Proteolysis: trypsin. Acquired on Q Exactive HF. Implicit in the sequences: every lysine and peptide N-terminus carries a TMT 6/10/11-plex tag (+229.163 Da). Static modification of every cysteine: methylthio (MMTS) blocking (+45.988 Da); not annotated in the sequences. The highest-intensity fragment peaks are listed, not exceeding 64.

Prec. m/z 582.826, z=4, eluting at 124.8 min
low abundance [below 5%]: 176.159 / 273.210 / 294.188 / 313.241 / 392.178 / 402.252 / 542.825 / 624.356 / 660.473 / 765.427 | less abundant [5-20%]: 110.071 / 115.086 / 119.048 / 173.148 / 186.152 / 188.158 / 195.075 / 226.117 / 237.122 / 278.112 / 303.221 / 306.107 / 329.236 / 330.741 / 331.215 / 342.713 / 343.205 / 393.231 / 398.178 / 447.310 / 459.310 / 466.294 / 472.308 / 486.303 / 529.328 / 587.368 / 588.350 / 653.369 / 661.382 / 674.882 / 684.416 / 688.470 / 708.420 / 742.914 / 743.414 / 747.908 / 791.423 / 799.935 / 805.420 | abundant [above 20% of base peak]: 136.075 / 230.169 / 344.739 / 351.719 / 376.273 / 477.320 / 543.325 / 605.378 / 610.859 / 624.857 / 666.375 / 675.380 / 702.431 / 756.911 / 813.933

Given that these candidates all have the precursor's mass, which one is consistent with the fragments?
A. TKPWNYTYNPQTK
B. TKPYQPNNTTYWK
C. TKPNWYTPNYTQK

Chosen: A (TKPWNYTYNPQTK). Totals of matched b and y ions: 14 for A, 4 for B and 8 for C.

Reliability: 99%
Fragment matches: immonium Y = 136.075, internal PQ = 226.117, intact tag = 230.169, internal NY = 278.112, y3-H2O++ = 294.188, a1 = 303.221, b1 = 331.215, y4-H2O++ = 342.713, y4-NH3++ = 343.205, b2++ = 344.739, y4++ = 351.719, y1 = 376.273, internal PWN = 398.178, y2-H2O = 459.310, y2 = 477.320, b4++ = 486.303, b5++ = 543.325, y3-H2O = 587.368, y3-NH3 = 588.350, y3 = 605.378, b6++ = 624.857, a2 = 660.473, b7-H2O++ = 666.375, b7++ = 675.380, y4-H2O = 684.416, b2 = 688.470, y4 = 702.431, b8-H2O++ = 747.908, b8++ = 756.911, b9-NH3++ = 805.420, b9++ = 813.933